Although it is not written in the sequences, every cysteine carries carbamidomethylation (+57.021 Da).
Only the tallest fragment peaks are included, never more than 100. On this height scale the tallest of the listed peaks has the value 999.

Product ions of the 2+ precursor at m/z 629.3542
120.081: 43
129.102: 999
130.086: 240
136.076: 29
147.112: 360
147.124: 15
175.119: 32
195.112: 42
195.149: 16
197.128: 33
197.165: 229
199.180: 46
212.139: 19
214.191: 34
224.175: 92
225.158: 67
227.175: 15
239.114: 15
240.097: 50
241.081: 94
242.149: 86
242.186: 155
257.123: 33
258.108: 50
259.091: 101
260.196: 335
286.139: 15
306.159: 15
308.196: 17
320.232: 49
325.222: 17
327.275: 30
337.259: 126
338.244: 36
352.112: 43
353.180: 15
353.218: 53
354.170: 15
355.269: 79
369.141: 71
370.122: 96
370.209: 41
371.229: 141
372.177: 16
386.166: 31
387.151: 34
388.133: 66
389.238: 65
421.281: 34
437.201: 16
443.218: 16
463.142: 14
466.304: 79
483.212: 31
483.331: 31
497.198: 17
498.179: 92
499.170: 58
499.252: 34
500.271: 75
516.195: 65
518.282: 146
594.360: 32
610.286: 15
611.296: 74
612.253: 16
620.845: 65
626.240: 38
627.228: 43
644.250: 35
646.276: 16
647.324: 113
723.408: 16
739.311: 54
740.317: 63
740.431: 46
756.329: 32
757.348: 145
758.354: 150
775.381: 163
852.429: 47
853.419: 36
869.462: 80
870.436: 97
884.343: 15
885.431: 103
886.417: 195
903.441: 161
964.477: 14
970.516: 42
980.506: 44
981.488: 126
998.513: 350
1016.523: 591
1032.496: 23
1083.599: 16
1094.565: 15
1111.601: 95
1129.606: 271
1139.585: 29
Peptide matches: {"KLLQEQEQ[Deamidated]LK": "90%", "KLLQQEEQ[Deamidated]LK": "10%"}
Two adjacent residues could be the other way round.
Modifications: deamidation on Q8 | Formula: C55H96N14O19 | Calculated monoisotopic mass: 1256.6976 Da | Precursor error: -3.0 ppm | Explained intensity: 74% | Neutral mass: 1256.694 Da
Peak identities for the first candidate: y1+ 147.112; y2+ 260.196; y3+ 389.238; y4+ 518.282; y6+ 775.381; y7+ 903.441; y8+ 1016.523; y9+ 1129.606; b2+ 242.186; b3+ 355.269; b4+ 483.331; b6+ 740.431; b8+ 998.513; b9+ 1111.601; y1-H2O+ 129.102; y1-NH3+ 130.086; y3-H2O+ 371.229; y4-H2O+ 500.271; y6-NH3+ 758.354; y7-H2O+ 885.431; y7-NH3+ 886.417; y7-H2O++ 443.218; b2-H2O+ 224.175; b2-NH3+ 225.158; b3-H2O+ 337.259; b3-NH3+ 338.244; b4-NH3+ 466.304; b5-H2O+ 594.360; b6-NH3+ 723.408; b8-H2O+ 980.506; b8-NH3+ 981.488; b9-NH3+ 1094.565; a2+ 214.191; a3+ 327.275; a8+ 970.516; a9+ 1083.599; parent-NH3++ 620.845; int LL-CO 199.180; int LL 227.175; int QE-H2O 240.097; int EQ[Deamidated]-H2O 241.081; int LQ 242.149; int QE 258.108; int EQ[Deamidated] 259.091; int EQE-H2O 369.141; int EQ[Deamidated]L 372.177; int QEQ 386.166; int EQE 387.151; int LQEQ 499.252; int EQEQ[Deamidated] 516.195

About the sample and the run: The sample material stems from Homo sapiens. Fragmentation technique: HCD.